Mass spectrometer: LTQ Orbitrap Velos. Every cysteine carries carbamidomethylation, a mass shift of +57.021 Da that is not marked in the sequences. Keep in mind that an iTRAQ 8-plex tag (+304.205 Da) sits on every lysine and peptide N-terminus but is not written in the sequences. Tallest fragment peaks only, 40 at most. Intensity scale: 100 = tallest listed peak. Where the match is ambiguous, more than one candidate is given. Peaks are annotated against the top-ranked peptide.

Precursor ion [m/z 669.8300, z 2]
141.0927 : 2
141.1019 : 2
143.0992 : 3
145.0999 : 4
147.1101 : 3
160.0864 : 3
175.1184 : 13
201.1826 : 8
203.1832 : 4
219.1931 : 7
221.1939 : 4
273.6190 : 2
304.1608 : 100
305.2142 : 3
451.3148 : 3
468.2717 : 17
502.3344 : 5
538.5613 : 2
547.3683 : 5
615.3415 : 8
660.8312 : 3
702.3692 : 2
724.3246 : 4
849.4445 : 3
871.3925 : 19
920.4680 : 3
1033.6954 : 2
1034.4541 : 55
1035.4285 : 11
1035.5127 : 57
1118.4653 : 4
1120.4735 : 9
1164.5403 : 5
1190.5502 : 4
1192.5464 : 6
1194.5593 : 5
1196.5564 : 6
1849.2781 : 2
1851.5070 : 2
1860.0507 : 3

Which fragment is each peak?
175.12 is y_1 +R, 304.16 is y_2 +E, 724.32 is y_6, 871.39 is y_7 +F, 468.27 is b_1 +Y, 615.34 is b_2 +F, 702.37 is b_3 +S, 849.44 is b_4 +F, 920.47 is b_5 +A, 1035.51 is b_6 +D, 1164.54 is b_7 +E, 660.83 is precursor-18^2, 305.21 is tag ion

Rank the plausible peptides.
YFSFADER 0.99

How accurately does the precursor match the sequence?
The calculated value is m/z 669.8352, and the resulting error is -7.8 ppm.

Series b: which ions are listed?
b1, b2, b3, b4, b5, b6 and b7.

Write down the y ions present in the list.
y1, y2, y6 and y7.